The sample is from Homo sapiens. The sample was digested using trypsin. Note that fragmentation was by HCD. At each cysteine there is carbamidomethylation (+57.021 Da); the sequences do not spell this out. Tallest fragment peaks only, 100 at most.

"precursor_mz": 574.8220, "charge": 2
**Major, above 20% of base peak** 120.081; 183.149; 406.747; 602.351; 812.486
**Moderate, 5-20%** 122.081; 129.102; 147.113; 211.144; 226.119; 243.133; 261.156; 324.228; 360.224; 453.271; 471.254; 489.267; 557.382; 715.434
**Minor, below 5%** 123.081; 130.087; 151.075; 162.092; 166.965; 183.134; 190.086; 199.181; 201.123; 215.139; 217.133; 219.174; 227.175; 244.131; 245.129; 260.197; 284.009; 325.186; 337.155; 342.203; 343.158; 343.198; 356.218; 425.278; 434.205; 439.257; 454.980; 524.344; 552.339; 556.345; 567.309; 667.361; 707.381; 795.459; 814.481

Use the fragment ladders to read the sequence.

The precursor, m/z 574.8220 with charge state 2+, has neutral mass 1147.629 Da.

The y-ion series, read from the C-terminus, with a start of 19.018 (water plus a proton):
y1 147.113: +128.095 = K
y2 261.156: +114.043 = N
y3 360.224: +99.068 = V
y4 489.267: +129.043 = E
y5 602.351: +113.084 = L/I
y6 715.434: +113.083 = L/I
y7 812.486: +97.052 = P
Taking the last y ion from MH+ leaves 336.15 = a gap of unknown composition

For the b series, read from the N-terminus and start from a proton (1.007):
b1 190.086: +189.079 = F with the terminal +42.01
b2 337.155: +147.069 = F
b3 434.205: +97.050 = P

It matches [+42.0106]-FFPLIEVNK, which is 1147.628 Da by calculation. Note that the steps do not separate L from I.

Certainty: 99%
Ion assignments:
- y1, 147.113
- y2, 261.156
- y3, 360.224
- y4, 489.267
- y5, 602.351
- y6, 715.434
- y7, 812.486
- y7 2+, 406.747
- b1, 190.086
- b2, 337.155
- b3, 434.205
- y1-H2O, 129.102
- y1-NH3, 130.087
- y2-NH3, 244.131
- y3-NH3, 343.198
- y4-H2O, 471.254
- y7-NH3, 795.459
- a1, 162.092
- PL-CO internal, 183.149
- LI-CO internal, 199.181
- PL internal, 211.144
- IE-CO internal, 215.139
- FP-CO internal, 217.133
- LI internal, 227.175
- IE internal, 243.133
- FP internal, 245.129
- PLI internal, 324.228
- IEV internal, 342.203
- LIE internal, 356.218
- PLIE internal, 453.271
- PLIEV internal, 552.339
- imm(F), 120.081